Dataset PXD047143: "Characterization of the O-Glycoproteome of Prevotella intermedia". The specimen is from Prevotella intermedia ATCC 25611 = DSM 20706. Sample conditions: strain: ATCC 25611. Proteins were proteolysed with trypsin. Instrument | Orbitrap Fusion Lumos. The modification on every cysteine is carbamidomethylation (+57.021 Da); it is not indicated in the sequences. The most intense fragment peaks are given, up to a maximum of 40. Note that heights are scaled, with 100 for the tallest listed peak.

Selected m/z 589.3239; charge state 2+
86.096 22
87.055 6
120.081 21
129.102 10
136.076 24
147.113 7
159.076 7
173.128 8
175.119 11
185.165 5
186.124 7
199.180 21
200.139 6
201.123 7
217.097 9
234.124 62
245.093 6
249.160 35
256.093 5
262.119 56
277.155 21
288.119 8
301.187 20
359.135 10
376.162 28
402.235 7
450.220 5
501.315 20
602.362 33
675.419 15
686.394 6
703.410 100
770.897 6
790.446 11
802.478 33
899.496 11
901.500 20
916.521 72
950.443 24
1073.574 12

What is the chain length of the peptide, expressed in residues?
11 amino acid residues.

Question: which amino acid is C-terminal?
Arginine, R.

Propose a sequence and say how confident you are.
NFNVTTGGVIR (90%)

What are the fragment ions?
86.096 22 imm(L/I)
87.055 6 a1
120.081 21 imm(F)
129.102 10 n/a
136.076 24 n/a
147.113 7 n/a
159.076 7 int TG
173.128 8 int VT-CO
175.119 11 y1
185.165 5 n/a
186.124 7 n/a
199.180 21 n/a
200.139 6 n/a
201.123 7 int VT
217.097 9 n/a
234.124 62 a2
245.093 6 b2-NH3
249.160 35 n/a
256.093 5 n/a
262.119 56 b2
277.155 21 n/a
288.119 8 n/a
301.187 20 n/a
359.135 10 b3-NH3
376.162 28 b3
402.235 7 n/a
450.220 5 n/a
501.315 20 y5
602.362 33 y6
675.419 15 n/a
686.394 6 n/a
703.410 100 y7
770.897 6 n/a
790.446 11 n/a
802.478 33 y8
899.496 11 y9-NH3
901.500 20 n/a
916.521 72 y9
950.443 24 n/a
1073.574 12 n/a

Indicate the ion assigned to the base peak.
The ion y7 gives the peak at m/z 703.410; it corresponds to the last 7 residues (TTGGVIR), charge 1+.

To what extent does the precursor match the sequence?
We calculate m/z 589.3198, so the error is +6.9 ppm.